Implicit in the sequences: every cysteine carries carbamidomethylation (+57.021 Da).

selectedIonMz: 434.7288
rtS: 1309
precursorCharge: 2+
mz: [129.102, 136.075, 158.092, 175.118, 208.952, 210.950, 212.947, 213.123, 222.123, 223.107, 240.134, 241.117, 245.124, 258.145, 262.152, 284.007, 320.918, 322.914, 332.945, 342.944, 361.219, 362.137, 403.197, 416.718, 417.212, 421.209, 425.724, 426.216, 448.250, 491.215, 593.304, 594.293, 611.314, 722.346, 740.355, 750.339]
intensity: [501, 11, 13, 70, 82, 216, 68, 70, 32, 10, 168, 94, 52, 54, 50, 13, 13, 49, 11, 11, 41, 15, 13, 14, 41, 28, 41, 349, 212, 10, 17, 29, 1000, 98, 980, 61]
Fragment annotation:
y1 +R: 175.12
y2 +S: 262.15
y3 +V: 361.22
y4 +S: 448.25
y5 +Y: 611.31
y6 +E: 740.36
b2 +KE: 258.15
b3 +Y: 421.21
y1-NH3: 158.09
y2-NH3: 245.12
y5-H2O: 593.30
y5-NH3: 594.29
y6-H2O: 722.35
b2-H2O: 240.13
b2-NH3: 241.12
b3-H2O: 403.20
b4-NH3: 491.22
precursor-H2O^2: 425.72
precursor-NH3^2: 426.22
imm(Y): 136.08
Hits:
  KEYSVSR, probability 99%
PTMs: none
Theoretical neutral mass: 867.4450 Da

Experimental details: The specimen is from Homo sapiens. Digestion was done with trypsin. Peptide fragmentation: HCD.